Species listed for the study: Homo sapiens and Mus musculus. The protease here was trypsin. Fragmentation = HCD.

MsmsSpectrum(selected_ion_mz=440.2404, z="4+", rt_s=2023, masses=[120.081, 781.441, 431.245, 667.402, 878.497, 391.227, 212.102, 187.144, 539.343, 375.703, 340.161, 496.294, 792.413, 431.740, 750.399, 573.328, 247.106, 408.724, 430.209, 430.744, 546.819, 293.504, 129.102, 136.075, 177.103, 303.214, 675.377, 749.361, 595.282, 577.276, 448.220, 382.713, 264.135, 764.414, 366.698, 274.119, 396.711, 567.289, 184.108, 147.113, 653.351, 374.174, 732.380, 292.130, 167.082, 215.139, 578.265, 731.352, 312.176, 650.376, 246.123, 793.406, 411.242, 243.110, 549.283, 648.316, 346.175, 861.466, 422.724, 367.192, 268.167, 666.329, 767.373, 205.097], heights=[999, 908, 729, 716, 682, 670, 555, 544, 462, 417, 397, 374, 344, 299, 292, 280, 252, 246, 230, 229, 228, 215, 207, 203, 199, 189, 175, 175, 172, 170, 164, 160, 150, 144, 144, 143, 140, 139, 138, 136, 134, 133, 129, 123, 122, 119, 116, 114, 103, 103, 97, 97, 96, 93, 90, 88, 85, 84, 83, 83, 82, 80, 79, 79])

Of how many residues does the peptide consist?
Peptide length = 15 residues.

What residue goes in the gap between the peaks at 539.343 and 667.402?
The interval measures 128.059 and matches glutamine (Q), residue mass 128.059.

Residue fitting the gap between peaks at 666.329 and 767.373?
The distance between the peaks is 101.044, which fits the residue mass of threonine (T), 101.048.

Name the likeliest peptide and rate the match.
QYVGFATLPNQVHRK
Confidence in the match: very high

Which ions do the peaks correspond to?
120.08 -> immonium F; 129.10 -> y1-H2O; 136.08 -> immonium Y; 147.11 -> y1; 177.10 -> int(GF-CO); 184.11 -> int(PN-CO); 187.14 -> int(TL-CO); 205.10 -> int(GF); 212.10 -> int(PN); 215.14 -> int(TL); 243.11 -> int(NQ); 264.14 -> a2; 274.12 -> b2-H2O; 292.13 -> b2; 293.50 -> y7 3+; 303.21 -> y2; 340.16 -> int(PNQ); 374.17 -> b3-NH3; 382.71 -> y6-NH3 2+; 391.23 -> y6 2+; 430.21 -> b4-H2O; 448.22 -> b4; 496.29 -> y8 2+; 539.34 -> y4; 546.82 -> y9 2+; 573.33 -> y10-H2O 2+; 577.28 -> b5-H2O; 578.27 -> b5-NH3; 648.32 -> b6-H2O; 650.38 -> y5-NH3; 666.33 -> b6; 667.40 -> y5; 675.38 -> y12-H2O 2+; 749.36 -> b7-H2O; 764.41 -> y6-NH3; 767.37 -> b7; 781.44 -> y6; 861.47 -> y7-NH3; 878.50 -> y7

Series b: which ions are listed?
b2, b4, b6 and b7.

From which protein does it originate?
Septin-5 (SEPTIN5, Q99719, Homo sapiens), residues 23 to 37; number of other genes with the same peptide: 2.